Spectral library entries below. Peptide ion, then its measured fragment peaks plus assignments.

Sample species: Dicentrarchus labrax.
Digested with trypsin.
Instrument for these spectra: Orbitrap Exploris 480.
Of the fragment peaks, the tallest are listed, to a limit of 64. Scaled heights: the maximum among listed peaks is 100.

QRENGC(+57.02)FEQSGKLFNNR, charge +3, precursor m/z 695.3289
120.0807 = 50 <imm F>
129.0658 = 10
129.1023 = 81
136.0753 = 9
143.1174 = 15
147.1127 = 11
171.1127 = 16
175.1187 = 22 <y1>
186.1229 = 21 <int(GK)>
204.1342 = 9
217.0633 = 12
262.0861 = 17
277.1182 = 13 <int(FE)>
291.1664 = 36
338.1813 = 12
359.1575 = 10
402.2021 = 16
405.1765 = 13 <int(FEQ)>
419.2261 = 21
424.7415 = 12 <y7^2>
467.2228 = 11
468.2574 = 17 <y8^2>
492.2124 = 9 <int(FEQS)>
511.2122 = 14 <b8^2>
523.2775 = 11 <y9-H2O^2>
523.7714 = 17 <y9-NH3^2>
550.2754 = 52 <y4>
564.7851 = 26
588.2896 = 10 <y10-NH3^2>
611.3035 = 9
654.2910 = 11
657.3119 = 24
663.3553 = 84 <y5>
663.8208 = 13
673.3367 = 12
677.3326 = 18
678.3121 = 23
679.2999 = 11
683.6509 = 12
683.9758 = 26
686.3249 = 10
686.8348 = 11
687.3264 = 12
687.8169 = 10
689.3295 = 51 <precursor-H2O^3>
689.6576 = 100 <precursor-NH3^3>
728.2804 = 9 <b6-NH3>
745.3070 = 33 <b6>
767.8599 = 10 <b13^2>
770.3707 = 16
791.4509 = 15 <y6>
848.4788 = 42 <y7>
864.3804 = 26 <a7>
892.3796 = 23 <b7>
930.4495 = 10
935.5053 = 61 <y8>
1021.4177 = 40 <b8>
1046.5375 = 10 <y9-NH3>
1063.5695 = 28 <y9>
1107.5106 = 17
1128.5652 = 29
1149.4716 = 10 <b9>
1192.5919 = 10 <y10>
1220.5682 = 9
Probability correct: 0.99

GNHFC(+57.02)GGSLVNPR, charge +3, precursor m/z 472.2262
120.0807 = 27 <imm F>
129.0664 = 9
129.1022 = 100
130.0653 = 35
130.0859 = 23
133.0426 = 13 <imm C(cam)>
136.0757 = 82
143.1177 = 31
147.1130 = 36
158.0932 = 9 <y1-NH3>
169.0975 = 8
171.1131 = 11
173.1281 = 14
175.1191 = 60 <y1>
185.1652 = 8
187.0719 = 9
195.0911 = 11
197.1282 = 33
199.1797 = 20
200.1395 = 8
201.1226 = 19
215.1388 = 34
228.1343 = 9
229.1206 = 9
230.1146 = 20
243.1087 = 15
244.1653 = 32
248.1614 = 10
255.1441 = 16 <y2-NH3>
258.1083 = 9
259.6267 = 14
272.1719 = 30 <y2>
273.6248 = 16
309.1303 = 9 <b3>
369.1881 = 10 <y3-NH3>
386.2137 = 51 <y3>
409.1821 = 11
442.6957 = 14
444.2910 = 15
454.2635 = 10
456.2014 = 8 <b4>
463.2574 = 11
463.7458 = 8
485.2844 = 79 <y4>
488.3204 = 23
518.2451 = 8
546.2427 = 19
588.3398 = 15
589.3073 = 8
598.3710 = 19 <y5>
685.4057 = 12 <y6>
700.3344 = 11
717.3537 = 24
756.3777 = 20
757.3908 = 10
773.2440 = 21
799.2826 = 12 <b8-H2O>
812.3561 = 12
817.3027 = 14 <b8>
829.3533 = 15
830.4466 = 12
844.4422 = 12
886.4061 = 9
912.3885 = 11 <b9-H2O>
Probability correct: 0.99